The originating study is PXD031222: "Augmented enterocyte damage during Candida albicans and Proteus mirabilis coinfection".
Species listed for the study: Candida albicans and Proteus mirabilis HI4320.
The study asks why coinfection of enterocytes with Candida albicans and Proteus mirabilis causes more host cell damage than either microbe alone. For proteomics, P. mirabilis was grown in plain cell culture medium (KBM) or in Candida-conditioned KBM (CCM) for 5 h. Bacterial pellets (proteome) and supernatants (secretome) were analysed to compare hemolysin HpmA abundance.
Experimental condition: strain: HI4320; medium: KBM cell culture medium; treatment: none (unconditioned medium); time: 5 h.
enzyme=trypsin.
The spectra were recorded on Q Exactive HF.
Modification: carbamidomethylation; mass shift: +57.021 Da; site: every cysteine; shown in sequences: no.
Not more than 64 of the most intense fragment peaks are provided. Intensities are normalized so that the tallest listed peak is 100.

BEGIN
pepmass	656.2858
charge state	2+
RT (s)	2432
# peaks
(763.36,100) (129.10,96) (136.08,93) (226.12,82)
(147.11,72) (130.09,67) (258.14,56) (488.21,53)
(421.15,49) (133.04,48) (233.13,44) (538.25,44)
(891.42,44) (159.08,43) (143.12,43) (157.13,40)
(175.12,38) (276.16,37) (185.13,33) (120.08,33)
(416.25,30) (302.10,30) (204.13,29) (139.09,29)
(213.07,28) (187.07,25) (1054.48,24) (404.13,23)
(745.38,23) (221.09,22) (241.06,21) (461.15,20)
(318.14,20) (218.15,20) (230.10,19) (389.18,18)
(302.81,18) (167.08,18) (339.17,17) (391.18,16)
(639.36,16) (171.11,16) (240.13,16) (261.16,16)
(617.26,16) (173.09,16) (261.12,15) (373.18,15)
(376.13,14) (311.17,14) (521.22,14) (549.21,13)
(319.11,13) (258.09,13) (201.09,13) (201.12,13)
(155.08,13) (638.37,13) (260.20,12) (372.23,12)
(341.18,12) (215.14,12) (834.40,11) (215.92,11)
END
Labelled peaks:
ion	m/z
y1	147.11
y2	276.16
y3	391.18
y4	538.25
y6	763.36
y7	834.40
y8	891.42
y9	1054.48
b2	258.09
b3	421.15
b5	549.21
y1-18	129.10
y1-17	130.09
y2-18	258.14
y4-17	521.22
y6-18^2+	373.18
a1	133.04
a2	230.10
internal YG	221.09
internal PQ	226.12
internal PY-28	233.13
internal PY	261.12
internal PYG	318.14
internal PYGA	389.18
internal PQFD	488.21
internal PQFDE	617.26
imm(F)	120.08
imm(Y)	136.08
Hits:
- CPYGAPQFDEK - 99%
Mods: only the fixed ones
Theoretical neutral mass: 1310.5601 Da
Bond coverage: 8 of 10
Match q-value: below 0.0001
Taxon: Proteus mirabilis
Residues the ladder does not order: C1-P2, P6-Q7